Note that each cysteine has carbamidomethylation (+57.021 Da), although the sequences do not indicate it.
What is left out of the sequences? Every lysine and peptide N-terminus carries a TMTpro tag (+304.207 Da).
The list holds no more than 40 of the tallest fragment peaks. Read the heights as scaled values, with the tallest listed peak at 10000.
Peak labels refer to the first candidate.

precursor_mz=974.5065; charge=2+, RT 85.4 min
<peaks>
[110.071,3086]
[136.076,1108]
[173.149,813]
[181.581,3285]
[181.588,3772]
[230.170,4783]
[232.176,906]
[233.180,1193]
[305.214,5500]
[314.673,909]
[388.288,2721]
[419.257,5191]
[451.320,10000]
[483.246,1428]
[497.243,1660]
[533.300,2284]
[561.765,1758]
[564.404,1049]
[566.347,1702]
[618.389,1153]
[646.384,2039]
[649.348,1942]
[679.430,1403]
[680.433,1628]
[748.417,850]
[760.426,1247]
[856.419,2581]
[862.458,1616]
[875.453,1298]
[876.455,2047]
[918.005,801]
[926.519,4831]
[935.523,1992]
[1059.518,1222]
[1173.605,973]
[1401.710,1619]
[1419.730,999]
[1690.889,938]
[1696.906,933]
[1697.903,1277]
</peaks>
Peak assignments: 305.21 -> whole tag; 419.26 -> b1; 451.32 -> y1; 533.30 -> b2; 566.35 -> y2; 618.39 -> a3; 646.38 -> b3; 679.43 -> y3; 760.43 -> b4; 875.45 -> b5
Proposed sequence: NNLNDS(ph)NILDK - very high
Chemical formula: C67[13C]14H137N18[15N]4O30P
Matched intensity: 37%
Protein: GTPase-activating protein, putative (PF3D7_1405100, Q8IM43)
Location: 72-82

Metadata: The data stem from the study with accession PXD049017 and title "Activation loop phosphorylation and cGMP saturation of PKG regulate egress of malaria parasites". The sample originates from Plasmodium falciparum 3D7. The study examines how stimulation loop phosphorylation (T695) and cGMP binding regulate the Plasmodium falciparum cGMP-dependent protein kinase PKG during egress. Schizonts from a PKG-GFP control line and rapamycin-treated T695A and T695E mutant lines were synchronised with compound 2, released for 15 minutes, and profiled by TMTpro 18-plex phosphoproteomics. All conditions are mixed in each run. Sample conditions: strain: 3D7; material: schizonts; treatment: compound 2 for 2 h then washout for 15 min; extract: phosphopeptides (SMOAC TiO2 and Fe-NTA), high pH reversed-phase fraction; tmt mix: PKG-GFP control, pkg T695A and pkg T695E lines (rapamycin treated), 3 biological x 2 technical replicates; fraction: 4. The enzyme used for digestion was trypsin. Mass spectrometer Orbitrap Eclipse, fragmentation HCD.